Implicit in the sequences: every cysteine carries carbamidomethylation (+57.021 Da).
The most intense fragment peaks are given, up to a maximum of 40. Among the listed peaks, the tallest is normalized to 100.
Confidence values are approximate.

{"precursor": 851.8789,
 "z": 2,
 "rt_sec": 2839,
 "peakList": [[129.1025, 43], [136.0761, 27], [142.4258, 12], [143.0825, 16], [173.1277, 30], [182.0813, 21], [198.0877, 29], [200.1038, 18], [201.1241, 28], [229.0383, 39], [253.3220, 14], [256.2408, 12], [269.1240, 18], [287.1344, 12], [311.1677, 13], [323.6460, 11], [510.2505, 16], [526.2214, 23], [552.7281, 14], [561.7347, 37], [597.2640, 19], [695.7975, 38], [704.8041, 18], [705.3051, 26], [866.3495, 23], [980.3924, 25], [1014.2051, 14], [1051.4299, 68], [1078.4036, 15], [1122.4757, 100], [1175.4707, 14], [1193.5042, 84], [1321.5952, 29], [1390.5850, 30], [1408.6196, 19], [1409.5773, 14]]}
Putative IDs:
- KYEGSGEDGGAAAQSLY, very likely
PTMs: none
Monoisotopic mass: 1701.7482 Da
Precursor error: -2.9 ppm
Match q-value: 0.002
Precursor neutral mass: 1701.743 Da
Cleavage: one end was not made by the enzyme
Annotation:
* 182.0813 = y1
* 510.2505 = y4
* 866.3495 = b8
* 980.3924 = b10
* 1051.4299 = b11
* 526.2214 = b11++
* 1122.4757 = b12
* 561.7347 = b12++
* 1193.5042 = b13
* 597.2640 = b13++
* 1408.6196 = b15
* 704.8041 = b15++
* 552.7281 = b12-H2O++
* 1390.5850 = b15-H2O
* 695.7975 = b15-H2O++
* 143.0825 = int(AA)
* 173.1277 = int(SL-CO)
* 200.1038 = int(AQ)
* 201.1241 = int(SL)
* 269.1240 = int(AQS-H2O)
* 287.1344 = int(AQS)
* 136.0761 = imm(Y)
* 705.3051 = b15++ isotope

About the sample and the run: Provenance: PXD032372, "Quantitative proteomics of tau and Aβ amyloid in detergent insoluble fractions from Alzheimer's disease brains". The sample material stems from Homo sapiens. Recorded for this sample: material: frontal cortex; clinical group: Alzheimer's disease. Digestion enzyme: Lys-N. Fragmentation by HCD; spectra measured on Orbitrap Eclipse.